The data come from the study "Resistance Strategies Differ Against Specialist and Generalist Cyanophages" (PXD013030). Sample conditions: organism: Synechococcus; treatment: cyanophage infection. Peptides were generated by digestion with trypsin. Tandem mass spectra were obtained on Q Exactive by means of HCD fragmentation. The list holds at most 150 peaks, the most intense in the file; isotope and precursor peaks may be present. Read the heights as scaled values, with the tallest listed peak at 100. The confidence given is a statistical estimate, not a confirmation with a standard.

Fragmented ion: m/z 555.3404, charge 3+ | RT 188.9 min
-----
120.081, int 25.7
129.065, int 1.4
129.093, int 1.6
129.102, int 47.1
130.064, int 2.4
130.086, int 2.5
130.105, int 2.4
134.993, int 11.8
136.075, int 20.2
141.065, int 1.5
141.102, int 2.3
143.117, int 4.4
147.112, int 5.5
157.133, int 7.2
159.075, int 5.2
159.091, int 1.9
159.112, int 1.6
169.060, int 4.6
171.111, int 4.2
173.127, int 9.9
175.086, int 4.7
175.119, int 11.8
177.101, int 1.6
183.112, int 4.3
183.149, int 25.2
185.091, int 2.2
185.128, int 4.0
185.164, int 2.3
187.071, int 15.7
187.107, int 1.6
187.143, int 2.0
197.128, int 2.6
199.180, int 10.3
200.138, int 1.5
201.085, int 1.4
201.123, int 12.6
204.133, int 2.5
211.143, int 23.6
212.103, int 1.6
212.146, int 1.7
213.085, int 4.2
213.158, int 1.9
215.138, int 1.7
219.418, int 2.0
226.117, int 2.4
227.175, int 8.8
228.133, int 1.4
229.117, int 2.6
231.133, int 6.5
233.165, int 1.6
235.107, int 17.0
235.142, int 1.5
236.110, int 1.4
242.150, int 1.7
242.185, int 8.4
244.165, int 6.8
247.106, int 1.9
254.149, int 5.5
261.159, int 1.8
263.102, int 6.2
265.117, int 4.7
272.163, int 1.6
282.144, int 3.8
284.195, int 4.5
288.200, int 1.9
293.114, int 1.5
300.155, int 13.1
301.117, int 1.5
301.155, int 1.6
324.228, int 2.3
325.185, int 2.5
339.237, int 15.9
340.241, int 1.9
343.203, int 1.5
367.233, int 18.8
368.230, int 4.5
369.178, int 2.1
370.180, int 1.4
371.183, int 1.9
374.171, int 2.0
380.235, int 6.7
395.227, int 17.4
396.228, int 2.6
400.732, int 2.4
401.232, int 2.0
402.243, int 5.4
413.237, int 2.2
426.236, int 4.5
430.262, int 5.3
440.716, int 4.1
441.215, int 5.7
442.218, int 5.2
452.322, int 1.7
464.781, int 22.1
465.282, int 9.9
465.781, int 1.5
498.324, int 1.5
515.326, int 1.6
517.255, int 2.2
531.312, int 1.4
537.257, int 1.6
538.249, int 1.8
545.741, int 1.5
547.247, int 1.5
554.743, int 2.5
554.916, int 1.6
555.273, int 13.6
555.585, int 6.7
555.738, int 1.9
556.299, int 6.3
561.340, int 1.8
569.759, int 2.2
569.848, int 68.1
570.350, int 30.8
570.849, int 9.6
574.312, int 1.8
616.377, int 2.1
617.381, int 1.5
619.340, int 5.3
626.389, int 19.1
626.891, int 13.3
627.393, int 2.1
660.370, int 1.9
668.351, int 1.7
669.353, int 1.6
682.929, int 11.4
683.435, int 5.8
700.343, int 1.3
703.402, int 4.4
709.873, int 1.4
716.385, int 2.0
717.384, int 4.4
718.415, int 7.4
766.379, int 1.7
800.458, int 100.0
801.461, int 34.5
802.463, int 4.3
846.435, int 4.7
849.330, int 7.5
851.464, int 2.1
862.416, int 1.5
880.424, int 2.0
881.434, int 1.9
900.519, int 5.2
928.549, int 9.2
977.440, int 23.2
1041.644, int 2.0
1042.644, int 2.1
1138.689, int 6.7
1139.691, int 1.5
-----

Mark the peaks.
175.119,y1 +R
402.243,y3 +LN
515.326,y4 +L
616.377,y5 +T
703.402,y6 +S
800.458,y7 +P
400.732,y7 2+
928.549,y8 +K
464.781,y8 2+
1041.644,y9 +L
1138.689,y10 +P
569.848,y10 2+
626.389,y11 2+ +L
682.929,y12 2+ +L
187.071,b2 +EG
300.155,b3 +I
413.237,b4 +L
343.203,y6-H2O 2+
561.340,y10-NH3 2+
169.060,b2-H2O
282.144,b3-H2O
395.227,b4-H2O
159.075,a2
272.163,a3
143.117,internal GI-CO
171.111,internal GI
183.149,internal LP-CO
185.091,internal PS
187.143,internal TL-CO
197.128,internal TL-H2O
199.180,internal IL-CO
200.138,internal LN-CO
211.143,internal LP
215.138,internal TL
227.175,internal IL
228.133,internal LN
242.185,internal LK
284.195,internal GIL
324.228,internal LLP
339.237,internal PLK
452.322,internal LPLK
212.146,internal LP iso1
340.241,internal PLK iso1
396.228,b4-H2O iso1
401.232,y7 2+ iso1
465.282,y8 2+ iso1
465.781,y8 2+ iso2
570.350,y10 2+ iso1
570.849,y10 2+ iso2
617.381,y5 iso1
626.891,y11 2+ iso1
627.393,y11 2+ iso2
683.435,y12 2+ iso1
801.461,y7 iso1
802.463,y7 iso2
1042.644,y9 iso1
1139.691,y10 iso1

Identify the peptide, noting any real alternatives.
EGILLPLKPSTLLNR (very high, 99%)

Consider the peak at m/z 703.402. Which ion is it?
The peak at m/z 703.402 is the ion y6, which here means the last 6 residues (STLLNR), charge 1+.

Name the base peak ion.
You are looking at y7 at m/z 800.458, which corresponds to the last 7 residues (PSTLLNR), charge 1+.